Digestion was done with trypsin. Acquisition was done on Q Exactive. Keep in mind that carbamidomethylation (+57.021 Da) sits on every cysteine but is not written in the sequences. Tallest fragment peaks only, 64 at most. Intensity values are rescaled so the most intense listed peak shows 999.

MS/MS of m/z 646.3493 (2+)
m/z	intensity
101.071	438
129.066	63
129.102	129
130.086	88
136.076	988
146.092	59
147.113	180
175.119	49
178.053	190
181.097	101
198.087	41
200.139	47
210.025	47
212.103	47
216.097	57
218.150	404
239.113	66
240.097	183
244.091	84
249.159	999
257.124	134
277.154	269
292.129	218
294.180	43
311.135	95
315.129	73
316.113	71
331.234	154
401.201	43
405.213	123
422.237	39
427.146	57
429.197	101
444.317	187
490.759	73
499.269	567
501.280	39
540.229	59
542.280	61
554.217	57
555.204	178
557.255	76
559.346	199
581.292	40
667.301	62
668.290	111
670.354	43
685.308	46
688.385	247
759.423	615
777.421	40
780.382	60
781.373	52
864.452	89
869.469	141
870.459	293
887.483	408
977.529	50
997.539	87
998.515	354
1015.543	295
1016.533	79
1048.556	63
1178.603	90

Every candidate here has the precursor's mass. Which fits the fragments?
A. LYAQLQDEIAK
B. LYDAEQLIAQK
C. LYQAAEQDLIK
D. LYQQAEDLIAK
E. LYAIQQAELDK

Answer D: LYQQAEDLIAK. Match counts for b and y ions: 6 for A, 4 for B, 6 for C, 12 for D and 4 for E.

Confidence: very strong, 99%
Assignments:
249.159	a(2)
136.076	immonium Y
759.423	y(7)
499.269	y(9)-H2O(2+)
101.071	immonium Q
887.483	y(8)
218.150	y(2)
998.515	y(9)-NH3
1015.543	y(9)
870.459	y(8)-NH3
277.154	b(2)
688.385	y(6)
292.129	int(YQ)
559.346	y(5)
444.317	y(4)
147.113	y(1)
331.234	y(3)
869.469	y(8)-H2O
257.124	int(QQ)
129.102	y(1)-H2O
405.213	b(3)
429.197	int(AEDL)
1178.603	y(10)
130.086	y(1)-NH3
316.113	int(AED)
200.139	y(2)-H2O
581.292	y(10)-NH3(2+)